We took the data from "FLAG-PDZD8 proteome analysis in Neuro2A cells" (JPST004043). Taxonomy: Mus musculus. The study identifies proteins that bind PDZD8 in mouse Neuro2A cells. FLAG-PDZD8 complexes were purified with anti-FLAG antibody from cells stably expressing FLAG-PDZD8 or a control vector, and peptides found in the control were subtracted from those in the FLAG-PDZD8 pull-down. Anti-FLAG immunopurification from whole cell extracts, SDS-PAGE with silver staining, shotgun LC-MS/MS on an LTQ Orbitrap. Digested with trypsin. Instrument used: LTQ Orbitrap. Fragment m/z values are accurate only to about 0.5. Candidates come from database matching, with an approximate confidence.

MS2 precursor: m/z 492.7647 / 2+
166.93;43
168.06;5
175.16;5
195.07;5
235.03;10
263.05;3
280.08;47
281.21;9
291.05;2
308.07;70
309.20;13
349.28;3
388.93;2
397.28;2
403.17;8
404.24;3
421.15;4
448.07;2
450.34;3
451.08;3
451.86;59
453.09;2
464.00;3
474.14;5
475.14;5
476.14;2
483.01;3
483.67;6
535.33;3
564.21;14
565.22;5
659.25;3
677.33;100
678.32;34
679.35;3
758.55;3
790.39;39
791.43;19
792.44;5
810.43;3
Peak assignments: y1 +R at 175.16, y3 +SS at 349.28, y4 +T at 450.34, y5 +N at 564.21, y6 +I at 677.33, y7 +I at 790.39, b1 +[Carbamidomethyl]-H at 195.07, b2 +I at 308.07, b3 +I at 421.15, b4 +N at 535.33, b7 +TSS at 810.43, y6-H2O at 659.25, b3-H2O at 403.17, a1 at 166.93, a2 at 280.08, y5 isotope at 565.22, y6 isotope at 678.32, y7 isotope at 791.43
Likeliest peptide: [Carbamidomethyl]-HIINTSSR [90%]
PTMs: carbamidomethylation on the N-terminus
Theoretical neutral mass: 983.5148 Da
Mass error: +0.0 ppm
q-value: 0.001
Protein's organism: Mus musculus
Precursor neutral mass: 983.515 Da
Residues whose order the peaks leave open: none